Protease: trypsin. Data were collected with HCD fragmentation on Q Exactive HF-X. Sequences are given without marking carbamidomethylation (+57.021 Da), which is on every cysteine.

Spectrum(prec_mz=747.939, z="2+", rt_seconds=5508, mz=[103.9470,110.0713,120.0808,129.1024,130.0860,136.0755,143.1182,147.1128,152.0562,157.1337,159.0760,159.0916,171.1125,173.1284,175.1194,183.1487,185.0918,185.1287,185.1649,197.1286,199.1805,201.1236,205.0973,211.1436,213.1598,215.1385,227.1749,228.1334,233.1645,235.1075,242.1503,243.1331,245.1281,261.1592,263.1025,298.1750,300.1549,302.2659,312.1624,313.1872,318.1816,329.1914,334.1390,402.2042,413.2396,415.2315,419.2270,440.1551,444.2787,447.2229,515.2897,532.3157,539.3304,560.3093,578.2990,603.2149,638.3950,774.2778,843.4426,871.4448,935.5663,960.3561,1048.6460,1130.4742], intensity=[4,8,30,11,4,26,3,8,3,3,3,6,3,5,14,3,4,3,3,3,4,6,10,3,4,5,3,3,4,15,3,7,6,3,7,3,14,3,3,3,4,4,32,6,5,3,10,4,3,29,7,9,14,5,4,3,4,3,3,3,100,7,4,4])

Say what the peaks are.
y1	175.1194
y3	329.1914
y5	539.3304
y6	638.3950
y9	935.5663
y10	1048.6460
b2	205.0973
b3	334.1390
b4	447.2229
b5	560.3093
y3-NH3	312.1624
a4	419.2270
a5	532.3157
int. SL-CO	173.1284
int. IP-CO	183.1487
int. PS	185.0918
int. LV-CO	185.1649
int. VP	197.1286
int. LI-CO	199.1805
int. SL	201.1236
int. IP	211.1436
int. LV	213.1598
int. EL-CO	215.1385
int. LI	227.1749
int. EL	243.1331
int. IPS	298.1750
int. GEL	300.1549
int. GELI	413.2396
F immonium	120.0808

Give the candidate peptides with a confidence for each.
{"FGELIPSLVPIPGR": "99%"}

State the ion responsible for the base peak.
The identity of the m/z 935.5663 peak is y9: the last 9 residues (PSLVPIPGR), charge 1+.

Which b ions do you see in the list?
b2, b3, b4 and b5.